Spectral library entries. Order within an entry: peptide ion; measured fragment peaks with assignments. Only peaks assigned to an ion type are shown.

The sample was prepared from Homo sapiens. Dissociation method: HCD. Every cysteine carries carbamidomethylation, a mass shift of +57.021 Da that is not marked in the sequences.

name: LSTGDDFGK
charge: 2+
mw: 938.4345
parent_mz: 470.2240
mz: [120.081, 129.103, 147.113, 173.128, 201.124, 204.135, 351.203, 370.167, 466.229, 581.257, 638.281, 739.326, 826.357, 939.447]
intensity: [356, 723, 289, 324, 491, 152, 472, 123, 153, 288, 747, 1000, 573, 158]
label: ["imm. F", "y1-18", "y1", "a2", "b2", "y2", "y3", "y7^2", "y4", "y5", "y6", "y7", "y8", "precursor"]
Posterior probability: 99%